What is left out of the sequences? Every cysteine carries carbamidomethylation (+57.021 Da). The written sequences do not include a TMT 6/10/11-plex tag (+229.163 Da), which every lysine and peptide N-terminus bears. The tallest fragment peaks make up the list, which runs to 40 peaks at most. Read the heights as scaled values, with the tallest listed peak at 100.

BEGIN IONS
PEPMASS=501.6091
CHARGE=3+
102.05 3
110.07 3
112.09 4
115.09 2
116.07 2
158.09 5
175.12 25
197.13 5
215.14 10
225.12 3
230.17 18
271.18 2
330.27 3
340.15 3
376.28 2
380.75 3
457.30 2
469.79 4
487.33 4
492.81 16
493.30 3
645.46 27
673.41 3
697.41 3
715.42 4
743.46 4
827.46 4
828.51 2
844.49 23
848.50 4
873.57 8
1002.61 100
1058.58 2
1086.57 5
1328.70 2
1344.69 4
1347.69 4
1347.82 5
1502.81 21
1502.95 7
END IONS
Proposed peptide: INSQREEIER [probable, 90%]
Formula: C59[13C]4H108N19[15N]O22 | Explained intensity: 25% | Backbone bonds with an ion: 3 of 9 | From protein: Serine/threonine-protein kinase tousled-like 2 (TLK2, Q86UE8) | Residues: 328-337 | Taxon: Homo sapiens | Neutral mass: 1501.805 Da | Order taken from the database: I1-N2, S3-E7, I8-E9
Ion assignments: 102.05 imm E | 112.09 imm R-17 | 158.09 y1-17 | 175.12 y1 | 230.17 intact tag | 457.30 b2 | 1058.58 a7 | 1086.57 b7 | 1328.70 b9 | 1502.81 parent

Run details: The specimen is from Homo sapiens. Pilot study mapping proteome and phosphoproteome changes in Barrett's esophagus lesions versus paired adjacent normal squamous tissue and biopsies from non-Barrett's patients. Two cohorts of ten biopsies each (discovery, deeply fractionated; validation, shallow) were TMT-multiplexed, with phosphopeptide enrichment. The enzyme used for digestion was trypsin. What were the spectra measured on? Q Exactive HF-X. Peaks come from MaxQuant's processed lists, in which most multiply charged fragments are given as 1+.